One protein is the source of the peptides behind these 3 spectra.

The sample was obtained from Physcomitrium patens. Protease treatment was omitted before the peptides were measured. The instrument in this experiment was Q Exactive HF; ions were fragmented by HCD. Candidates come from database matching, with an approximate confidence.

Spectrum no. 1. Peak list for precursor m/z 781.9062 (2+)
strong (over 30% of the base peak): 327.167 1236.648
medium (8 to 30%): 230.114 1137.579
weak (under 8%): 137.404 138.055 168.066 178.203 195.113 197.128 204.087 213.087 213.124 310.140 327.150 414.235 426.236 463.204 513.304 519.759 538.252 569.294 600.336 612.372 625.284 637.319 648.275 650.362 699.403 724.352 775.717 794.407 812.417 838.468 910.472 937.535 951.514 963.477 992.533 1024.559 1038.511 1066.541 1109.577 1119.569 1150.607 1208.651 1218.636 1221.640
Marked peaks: 195.113 -> PP internal | 197.128 -> VP internal | 213.087 -> y2-NH3 | 230.114 -> y2 | 310.140 -> y3-NH3 | 327.167 -> y3 | 414.235 -> b4 | 426.236 -> y4 | 513.304 -> b5 | 519.759 -> b10(2+) | 538.252 -> PDPEV internal | 569.294 -> b11(2+) | 600.336 -> b6 | 637.319 -> y6-NH3 | 794.407 -> b8-H2O | 812.417 -> b8 | 963.477 -> y9 | 1038.511 -> b10 | 1119.569 -> b11-H2O | 1137.579 -> b11 | 1208.651 -> a12 | 1218.636 -> b12-H2O | 1236.648 -> b12
Likeliest peptide: VADKVSPDPEVVPPN
Reliability: 0.99
Other contenders: -

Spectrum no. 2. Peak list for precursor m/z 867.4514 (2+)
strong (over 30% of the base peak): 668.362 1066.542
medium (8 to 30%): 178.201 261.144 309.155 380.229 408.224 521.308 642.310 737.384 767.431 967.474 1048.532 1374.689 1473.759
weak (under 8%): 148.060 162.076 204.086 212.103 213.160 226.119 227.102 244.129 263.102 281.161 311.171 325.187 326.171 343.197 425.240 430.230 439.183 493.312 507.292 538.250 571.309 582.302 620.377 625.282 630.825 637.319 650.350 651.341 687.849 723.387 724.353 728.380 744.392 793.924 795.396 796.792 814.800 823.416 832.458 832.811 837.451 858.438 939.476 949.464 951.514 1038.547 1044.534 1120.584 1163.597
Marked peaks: 148.060 -> y1 | 212.103 -> PN internal | 213.160 -> VL internal | 226.119 -> b2-H2O | 227.102 -> b2-NH3 | 244.129 -> b2 | 261.144 -> y2 | 309.155 -> PPN internal | 311.171 -> PNV internal | 325.187 -> b3-H2O | 326.171 -> b3-NH3 | 343.197 -> b3 | 408.224 -> VPPN internal | 425.240 -> PEVV internal | 430.230 -> b4 | 439.183 -> PDPE internal | 521.308 -> PPNVL internal | 538.250 -> PDPEV internal | 571.309 -> y5 | 582.302 -> b11(2+) | 625.282 -> b6-NH3 | 630.825 -> b12(2+) | 637.319 -> PDPEVV internal | 642.310 -> b6 | 650.350 -> y6-H2O | 651.341 -> y6-NH3 | 668.362 -> y6 | 687.849 -> b13(2+) | 728.380 -> b14-H2O(2+) | 737.384 -> b14(2+) | 767.431 -> y7 | 793.924 -> b15(2+) | 939.476 -> a9 | 949.464 -> b9-H2O | 967.474 -> b9 | 1038.547 -> a10 | 1048.532 -> b10-H2O | 1066.542 -> b10 | 1163.597 -> b11 | 1374.689 -> b13 | 1473.759 -> b14
Likeliest peptide: DKVSPDPEVVPPNVLE
Reliability: 0.99
Other contenders: -

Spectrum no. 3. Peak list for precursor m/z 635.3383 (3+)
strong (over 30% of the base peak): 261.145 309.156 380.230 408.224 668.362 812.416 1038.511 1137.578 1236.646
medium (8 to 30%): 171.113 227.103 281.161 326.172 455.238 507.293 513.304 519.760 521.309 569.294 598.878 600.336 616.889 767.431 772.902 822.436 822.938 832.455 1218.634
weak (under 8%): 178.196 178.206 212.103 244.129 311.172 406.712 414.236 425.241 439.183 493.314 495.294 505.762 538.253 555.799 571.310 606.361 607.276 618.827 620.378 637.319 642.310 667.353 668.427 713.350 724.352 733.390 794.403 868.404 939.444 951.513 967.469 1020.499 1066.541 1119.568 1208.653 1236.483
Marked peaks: 171.113 -> b2 | 212.103 -> PN internal | 227.103 -> PE internal | 244.129 -> DK internal | 261.145 -> y2 | 309.156 -> PPN internal | 311.172 -> PNV internal | 326.172 -> PEV internal | 406.712 -> b8(2+) | 408.224 -> VPPN internal | 414.236 -> b4 | 425.241 -> PEVV internal | 439.183 -> PDPE internal | 455.238 -> b9(2+) | 495.294 -> b5-H2O | 513.304 -> b5 | 519.760 -> b10(2+) | 521.309 -> PPNVL internal | 538.253 -> PDPEV internal | 569.294 -> b11(2+) | 571.310 -> y5 | 600.336 -> b6 | 618.827 -> b12(2+) | 637.319 -> PDPEVV internal | 667.353 -> b13(2+) | 668.362 -> y6 | 767.431 -> y7 | 772.902 -> b15(2+) | 794.403 -> b8-H2O | 812.416 -> b8 | 822.436 -> b16(2+) | 822.938 -> b16(2+) 13C | 1020.499 -> b10-H2O | 1038.511 -> b10 | 1119.568 -> b11-H2O | 1137.578 -> b11 | 1208.653 -> a12 | 1218.634 -> b12-H2O | 1236.646 -> b12
Likeliest peptide: VADKVSPDPEVVPPNVLE
Reliability: 0.99
Other contenders: -

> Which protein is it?
Chlorophyll a-b binding protein, chloroplastic (LOC112286823, A9TED6).

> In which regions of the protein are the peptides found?
VADKVSPDPEVVPPN (37-51), VADKVSPDPEVVPPNVLE (37-54), DKVSPDPEVVPPNVLE (39-54).

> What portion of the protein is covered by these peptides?
The sequence coverage is 18 of 244 residues, equal to 7%.